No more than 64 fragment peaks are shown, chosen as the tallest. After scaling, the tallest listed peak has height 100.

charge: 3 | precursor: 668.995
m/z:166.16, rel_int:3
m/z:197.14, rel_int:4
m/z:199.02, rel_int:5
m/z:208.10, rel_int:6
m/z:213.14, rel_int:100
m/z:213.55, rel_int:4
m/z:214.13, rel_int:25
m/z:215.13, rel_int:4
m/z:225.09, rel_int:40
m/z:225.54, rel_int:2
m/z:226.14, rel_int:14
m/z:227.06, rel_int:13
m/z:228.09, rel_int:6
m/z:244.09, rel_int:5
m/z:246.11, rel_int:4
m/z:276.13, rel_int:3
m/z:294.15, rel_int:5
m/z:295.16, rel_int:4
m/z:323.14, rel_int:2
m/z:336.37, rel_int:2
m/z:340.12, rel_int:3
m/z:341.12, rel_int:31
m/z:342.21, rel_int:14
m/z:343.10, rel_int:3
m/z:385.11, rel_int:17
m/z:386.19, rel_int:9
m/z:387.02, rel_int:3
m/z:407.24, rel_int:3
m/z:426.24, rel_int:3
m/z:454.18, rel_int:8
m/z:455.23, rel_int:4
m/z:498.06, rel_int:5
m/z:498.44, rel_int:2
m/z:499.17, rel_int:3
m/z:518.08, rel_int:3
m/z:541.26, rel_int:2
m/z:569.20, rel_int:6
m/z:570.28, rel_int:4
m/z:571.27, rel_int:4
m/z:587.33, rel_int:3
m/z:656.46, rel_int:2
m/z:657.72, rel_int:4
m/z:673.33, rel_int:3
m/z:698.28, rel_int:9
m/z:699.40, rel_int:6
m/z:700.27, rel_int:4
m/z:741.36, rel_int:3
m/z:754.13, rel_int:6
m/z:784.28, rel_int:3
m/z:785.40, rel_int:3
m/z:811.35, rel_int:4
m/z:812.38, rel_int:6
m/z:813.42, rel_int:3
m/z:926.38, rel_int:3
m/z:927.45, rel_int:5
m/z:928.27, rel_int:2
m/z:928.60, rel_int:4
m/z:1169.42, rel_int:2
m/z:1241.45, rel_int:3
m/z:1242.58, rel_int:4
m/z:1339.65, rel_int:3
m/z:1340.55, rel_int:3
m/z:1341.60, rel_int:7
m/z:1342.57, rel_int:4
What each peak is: 213.14: y2 | 225.09: b2 | 385.11: b3 | 698.28: b6 | 811.35: b7 | 926.38: b8 | 1169.42: b10 | 1339.65: b12 | 197.14: a2 | 541.26: a5 | 699.40: b6 isotope
Call: SHC(cam)IAEIDKDAVPENLPP
P(correct): 99%
Also possible: none
Modifications: carbamidomethylation on C3
Monoisotopic mass: 2003.9622 Da
Share of listed intensity explained: 39%
Backbone bonds with an ion: 8 of 17
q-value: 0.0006
Observed mass: 2003.963 Da
Stretches of unproven order: S1-H2, I4-E6, K9-D10, A11-V12, P13-L16

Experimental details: Enzymatic digestion was performed using trypsin. How were the ions fragmented? By HCD. Fragment masses are of low resolution, good to about 0.5 m/z.